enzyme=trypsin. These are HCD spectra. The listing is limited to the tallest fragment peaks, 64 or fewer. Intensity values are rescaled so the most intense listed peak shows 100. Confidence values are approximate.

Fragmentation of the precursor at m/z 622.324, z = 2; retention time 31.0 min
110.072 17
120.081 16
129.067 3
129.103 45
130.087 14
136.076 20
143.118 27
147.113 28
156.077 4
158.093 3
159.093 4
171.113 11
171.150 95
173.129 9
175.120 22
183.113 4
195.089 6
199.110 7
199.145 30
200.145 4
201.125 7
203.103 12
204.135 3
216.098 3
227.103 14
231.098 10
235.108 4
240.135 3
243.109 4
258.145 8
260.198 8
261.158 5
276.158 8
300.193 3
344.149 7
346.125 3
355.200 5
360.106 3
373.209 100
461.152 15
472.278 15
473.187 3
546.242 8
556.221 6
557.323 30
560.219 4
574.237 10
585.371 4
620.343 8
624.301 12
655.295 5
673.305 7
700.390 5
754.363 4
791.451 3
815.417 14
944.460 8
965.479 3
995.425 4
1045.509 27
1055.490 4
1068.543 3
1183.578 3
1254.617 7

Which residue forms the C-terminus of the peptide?
K = lysine.

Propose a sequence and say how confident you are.
1) VVTEDDIVPEK | 0.99

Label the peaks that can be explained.
y1 at 147.113, y2 at 276.158, y3 at 373.209, y4 at 472.278, y6 at 700.390, y7 at 815.417, y8 at 944.460, y9 at 1045.509, b2 at 199.145, b3 at 300.193, y1-H2O at 129.103, y1-NH3 at 130.087, y2-H2O at 258.145, y3-H2O at 355.200, b7-H2O at 754.363, a2 at 171.150, VT-CO internal at 173.129, VT-H2O internal at 183.113, PE-CO internal at 199.110, VT internal at 201.125, TE-CO internal at 203.103, PE internal at 227.103, TE internal at 231.098, DDI internal at 344.149, TED internal at 346.125, EDD internal at 360.106, TEDD internal at 461.152, EDDI internal at 473.187

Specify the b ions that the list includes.
b2 and b3.

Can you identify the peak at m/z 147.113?
Assignment for m/z 147.113: y1, i.e. the last residue (K), charge 1+.

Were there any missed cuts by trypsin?
None were missed.

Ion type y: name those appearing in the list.
y1, y2, y3, y4, y6, y7, y8 and y9.